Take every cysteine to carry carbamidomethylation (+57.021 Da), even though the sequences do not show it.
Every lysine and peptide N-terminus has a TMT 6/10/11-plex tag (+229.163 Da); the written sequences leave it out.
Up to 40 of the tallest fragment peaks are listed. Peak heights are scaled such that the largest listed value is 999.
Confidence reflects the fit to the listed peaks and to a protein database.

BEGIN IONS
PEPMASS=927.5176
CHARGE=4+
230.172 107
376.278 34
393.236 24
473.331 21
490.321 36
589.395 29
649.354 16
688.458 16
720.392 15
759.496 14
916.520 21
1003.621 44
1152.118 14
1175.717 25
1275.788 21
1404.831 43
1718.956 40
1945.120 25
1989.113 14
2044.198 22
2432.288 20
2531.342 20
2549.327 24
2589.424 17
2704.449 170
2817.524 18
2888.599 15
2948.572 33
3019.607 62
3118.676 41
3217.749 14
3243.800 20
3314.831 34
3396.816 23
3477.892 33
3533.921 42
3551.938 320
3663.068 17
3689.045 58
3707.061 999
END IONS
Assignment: YAGQAVKVEGQELLVMREEDIMAVVNK
Chance of being right: 99%
Modified residues: only the fixed ones
Molecular formula: C155[13C]12H279N38[15N]3O48S2
Calculated mass: 3706.0406 Da
Share of listed intensity explained: 78%
Bonds covered: 20 of 26
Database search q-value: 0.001
Taxon: Cupriavidus necator
Peak labels: intact tag = 230.17, y1 = 376.28, b1 = 393.24, y2 = 490.32, y3 = 589.40, b4 = 649.35, y4 = 688.46, b5 = 720.39, y5 = 759.50, b13²⁺ = 916.52, y7 = 1003.62, y18²⁺ = 1152.12, b8 = 1275.79, b9 = 1404.83, b12 = 1718.96, b14 = 1945.12, y15 = 1989.11, b15 = 2044.20, y19 = 2432.29, y20 = 2531.34, b19 = 2589.42, b20 = 2704.45, b21 = 2817.52, y21 = 2888.60, b22 = 2948.57, b23 = 3019.61, b24 = 3118.68, b25 = 3217.75, y25 = 3243.80, y26 = 3314.83, precursor = 3707.06

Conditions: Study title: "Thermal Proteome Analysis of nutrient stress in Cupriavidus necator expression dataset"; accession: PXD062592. Origin (species): Cupriavidus necator H16. Peptides were produced with trypsin as the protease. Run on Q Exactive. Multiply charged fragments may be listed at their singly charged m/z, since the data were charge-deconvoluted.